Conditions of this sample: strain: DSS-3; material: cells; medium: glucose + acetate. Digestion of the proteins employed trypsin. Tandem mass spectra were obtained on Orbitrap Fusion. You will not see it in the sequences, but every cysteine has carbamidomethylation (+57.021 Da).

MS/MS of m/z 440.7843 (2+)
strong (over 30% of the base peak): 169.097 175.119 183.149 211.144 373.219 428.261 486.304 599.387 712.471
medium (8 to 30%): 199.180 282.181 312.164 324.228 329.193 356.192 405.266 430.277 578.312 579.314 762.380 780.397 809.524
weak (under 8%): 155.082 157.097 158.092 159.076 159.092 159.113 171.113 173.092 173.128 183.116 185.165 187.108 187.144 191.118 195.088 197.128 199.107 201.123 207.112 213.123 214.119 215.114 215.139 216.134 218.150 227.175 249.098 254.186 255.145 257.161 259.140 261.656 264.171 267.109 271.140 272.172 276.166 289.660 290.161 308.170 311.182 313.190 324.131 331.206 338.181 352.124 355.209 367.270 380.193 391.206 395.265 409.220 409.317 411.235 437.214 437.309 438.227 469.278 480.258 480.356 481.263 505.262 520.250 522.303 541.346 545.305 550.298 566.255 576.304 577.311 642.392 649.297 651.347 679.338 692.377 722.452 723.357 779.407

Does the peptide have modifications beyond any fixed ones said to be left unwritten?
Negative.

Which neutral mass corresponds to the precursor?
Subtract 1.00728 from the m/z and multiply the result by 2: 879.554 Da.

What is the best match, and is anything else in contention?
1. APLLLPTR, 0.99

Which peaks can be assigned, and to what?
y1 = 175.119, y2 = 276.166, y3 = 373.219, y4 = 486.304, y5 = 599.387, y6 = 712.471, y7 = 809.524, y7²⁺ = 405.266, b2 = 169.097, b3 = 282.181, b4 = 395.265, y1-NH3 = 158.092, y2-NH3 = 259.140, y3-H2O = 355.209, y3-NH3 = 356.192, y4-NH3 = 469.278, b3-H2O = 264.171, a3 = 254.186, a4 = 367.270, int(PT-CO) = 171.113, int(PL-CO) = 183.149, int(PT) = 199.107, int(LL-CO) = 199.180, int(PL) = 211.144, int(LL) = 227.175, int(PLL) = 324.228, int(PLLL) = 437.309
Another precursor seems to contribute: LEHGLETLVGPR (3+, m/z 440.91): y2 = 272.172, y3 = 329.193, b3 = 380.193, y4 = 428.261, b4 = 437.214, y5 = 541.346, b5 = 550.298, y6 = 642.392, b6 = 679.338